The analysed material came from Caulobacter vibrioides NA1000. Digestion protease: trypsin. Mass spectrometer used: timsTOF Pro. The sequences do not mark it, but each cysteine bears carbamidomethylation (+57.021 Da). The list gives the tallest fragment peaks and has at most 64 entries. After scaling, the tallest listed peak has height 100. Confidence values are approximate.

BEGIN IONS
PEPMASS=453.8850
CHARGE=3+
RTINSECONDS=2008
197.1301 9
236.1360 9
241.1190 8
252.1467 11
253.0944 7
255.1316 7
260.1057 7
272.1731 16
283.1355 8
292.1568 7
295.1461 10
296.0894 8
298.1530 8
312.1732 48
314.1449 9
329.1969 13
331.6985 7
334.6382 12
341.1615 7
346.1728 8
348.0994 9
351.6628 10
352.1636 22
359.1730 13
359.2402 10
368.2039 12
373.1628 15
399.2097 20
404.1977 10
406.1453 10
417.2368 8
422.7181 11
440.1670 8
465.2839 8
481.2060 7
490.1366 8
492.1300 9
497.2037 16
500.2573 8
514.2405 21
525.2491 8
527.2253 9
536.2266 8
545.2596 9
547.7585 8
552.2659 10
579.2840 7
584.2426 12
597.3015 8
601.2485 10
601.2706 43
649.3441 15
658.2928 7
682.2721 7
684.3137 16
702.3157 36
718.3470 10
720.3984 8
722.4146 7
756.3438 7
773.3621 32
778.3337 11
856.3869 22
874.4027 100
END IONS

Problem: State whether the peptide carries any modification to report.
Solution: No reportable modification.

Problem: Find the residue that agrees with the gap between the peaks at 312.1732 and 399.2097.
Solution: Delta = 87.0365; match: serine (S) (residue mass 87.0320).

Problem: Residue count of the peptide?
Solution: 11 residues in total.

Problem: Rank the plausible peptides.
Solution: WWITATSDSHR
Confidence: very strong, 99%
Could also be: none close

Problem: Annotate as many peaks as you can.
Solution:
* 295.1461 = y2-NH3+
* 312.1732 = y2+
* 351.6628 = y6++
* 373.1628 = b2+
* 399.2097 = y3+
* 497.2037 = y4-NH3+
* 514.2405 = y4+
* 584.2426 = y5-NH3+
* 601.2706 = y5+
* 684.3137 = y6-H2O+
* 702.3157 = y6+
* 773.3621 = y7+
* 856.3869 = y8-H2O+
* 874.4027 = y8+

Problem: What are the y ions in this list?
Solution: y2, y3, y4, y5, y6, y7 and y8.

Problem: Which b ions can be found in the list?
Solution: b2.

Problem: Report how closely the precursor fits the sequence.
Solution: The theoretical value, m/z 453.8862, yields a relative error of -2.6 ppm.